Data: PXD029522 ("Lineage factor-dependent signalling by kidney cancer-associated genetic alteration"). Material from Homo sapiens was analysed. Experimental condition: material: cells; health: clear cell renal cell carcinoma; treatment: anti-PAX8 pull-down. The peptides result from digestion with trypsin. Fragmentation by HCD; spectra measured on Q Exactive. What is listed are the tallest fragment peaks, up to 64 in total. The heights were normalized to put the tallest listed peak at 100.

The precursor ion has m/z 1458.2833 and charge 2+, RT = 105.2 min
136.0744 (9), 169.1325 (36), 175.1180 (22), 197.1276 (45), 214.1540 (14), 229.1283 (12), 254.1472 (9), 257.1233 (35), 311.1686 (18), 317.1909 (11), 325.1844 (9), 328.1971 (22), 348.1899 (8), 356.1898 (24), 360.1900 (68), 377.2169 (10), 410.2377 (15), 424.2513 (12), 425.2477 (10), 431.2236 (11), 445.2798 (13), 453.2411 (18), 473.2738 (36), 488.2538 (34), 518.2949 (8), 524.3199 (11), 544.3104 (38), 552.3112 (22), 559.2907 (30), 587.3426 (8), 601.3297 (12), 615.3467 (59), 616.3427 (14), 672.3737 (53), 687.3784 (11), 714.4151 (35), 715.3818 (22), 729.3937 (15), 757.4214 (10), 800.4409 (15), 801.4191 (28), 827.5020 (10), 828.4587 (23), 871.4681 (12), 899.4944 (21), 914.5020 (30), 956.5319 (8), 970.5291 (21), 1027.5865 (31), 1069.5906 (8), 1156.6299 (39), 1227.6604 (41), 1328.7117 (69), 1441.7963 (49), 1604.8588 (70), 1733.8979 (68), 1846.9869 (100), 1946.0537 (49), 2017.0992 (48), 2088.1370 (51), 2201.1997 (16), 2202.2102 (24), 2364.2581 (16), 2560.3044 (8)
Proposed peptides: not identified